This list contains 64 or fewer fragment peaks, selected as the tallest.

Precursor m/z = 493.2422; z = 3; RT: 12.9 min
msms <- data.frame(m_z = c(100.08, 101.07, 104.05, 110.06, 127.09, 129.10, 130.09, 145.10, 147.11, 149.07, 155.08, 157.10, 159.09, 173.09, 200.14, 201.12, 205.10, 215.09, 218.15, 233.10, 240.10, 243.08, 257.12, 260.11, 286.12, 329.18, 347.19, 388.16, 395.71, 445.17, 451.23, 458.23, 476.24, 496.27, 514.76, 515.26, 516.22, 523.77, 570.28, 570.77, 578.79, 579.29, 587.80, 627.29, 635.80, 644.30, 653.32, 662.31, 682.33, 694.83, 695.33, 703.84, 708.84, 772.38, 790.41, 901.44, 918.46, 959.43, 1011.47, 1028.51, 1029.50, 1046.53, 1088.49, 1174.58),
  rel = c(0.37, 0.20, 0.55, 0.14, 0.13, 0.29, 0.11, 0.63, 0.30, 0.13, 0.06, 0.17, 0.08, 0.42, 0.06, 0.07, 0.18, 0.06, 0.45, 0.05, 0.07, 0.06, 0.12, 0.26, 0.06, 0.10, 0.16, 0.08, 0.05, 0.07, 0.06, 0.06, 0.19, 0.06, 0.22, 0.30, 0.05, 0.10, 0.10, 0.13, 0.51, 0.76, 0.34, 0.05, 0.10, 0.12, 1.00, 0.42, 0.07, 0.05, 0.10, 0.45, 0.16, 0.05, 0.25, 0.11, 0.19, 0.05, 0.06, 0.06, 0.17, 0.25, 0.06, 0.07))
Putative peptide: ATMQQQKWEEAK (prob. 0.99)
PTMs: none
Precursor error: +1.1 ppm
Backbone bonds with an ion: 11 of 11
Protein: Tetratricopeptide repeat protein (Amuc_1443, B2UKZ2)
Position in protein: 187-198
Protein's organism: Akkermansia muciniphila
Residues the ladder does not order: none
Peak annotations:
101.07 Imm-Q
104.05 Imm-M
129.10 y1-H2O
130.09 y1-NH3
145.10 a2
147.11 y1
155.08 b2-H2O
159.09 Imm-W
173.09 b2
200.14 y2-H2O
201.12 y2-NH3
205.10 int(TM-CO)
215.09 int(TM-H2O)
218.15 y2
233.10 int(TM)
257.12 int(QQ)
260.11 int(MQ)
286.12 b3-H2O
329.18 y3-H2O
347.19 y3
388.16 int(MQQ)
395.71 y6++
445.17 int(WEE)
451.23 y7-NH3++
458.23 y4-H2O
476.24 y4
514.76 y8-H2O++
515.26 y8-NH3++
516.22 int(MQQQ)
523.77 y8++
578.79 y9-H2O++
579.29 y9-NH3++
587.80 y9++
644.30 y5-H2O
653.32 y10++
662.31 y5
694.83 y11-H2O++
703.84 y11++
790.41 y6
901.44 y7-NH3
918.46 y7
1028.51 y8-H2O
1029.50 y8-NH3
1046.53 y8
1174.58 y9

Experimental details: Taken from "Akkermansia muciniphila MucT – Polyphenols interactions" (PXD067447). Species sampled: Akkermansia muciniphila ATCC BAA-835. The sample: strain: MucT (ATCC BAA-835); material: cells; medium: basal medium; treatment: vehicle control; time: 21 h. The digesting enzyme was trypsin. Acquisition details: instrument Orbitrap Exploris 480, fragmentation HCD.